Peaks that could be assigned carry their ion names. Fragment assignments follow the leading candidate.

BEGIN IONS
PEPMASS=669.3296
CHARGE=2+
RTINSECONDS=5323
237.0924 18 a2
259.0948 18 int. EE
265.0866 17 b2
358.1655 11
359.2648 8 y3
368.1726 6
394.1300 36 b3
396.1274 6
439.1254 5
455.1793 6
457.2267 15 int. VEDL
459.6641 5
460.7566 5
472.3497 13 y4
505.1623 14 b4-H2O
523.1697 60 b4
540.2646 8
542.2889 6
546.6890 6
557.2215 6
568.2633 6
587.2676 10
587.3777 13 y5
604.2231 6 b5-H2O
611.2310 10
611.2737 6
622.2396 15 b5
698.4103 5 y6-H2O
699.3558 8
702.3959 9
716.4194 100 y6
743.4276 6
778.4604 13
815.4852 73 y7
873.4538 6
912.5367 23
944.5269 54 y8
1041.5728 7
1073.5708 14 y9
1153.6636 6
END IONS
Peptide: C[+47.9847]LEEVEDLIVK (confidence 0.85); or none of these (confidence 0.15)
PTMs: trioxidation on C1
Monoisotopic mass: 1336.6432 Da
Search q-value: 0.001
Observed mass: 1336.645 Da
Residues whose order the peaks leave open: C1-L2, I9-K11

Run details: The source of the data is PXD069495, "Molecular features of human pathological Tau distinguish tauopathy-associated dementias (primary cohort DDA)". Organism: Homo sapiens. Sample details: material: cerebral cortex; clinical group: chronic traumatic encephalopathy; extract: sarkosyl-insoluble fraction. The digestion used trypsin. Source instrument: timsTOF Pro.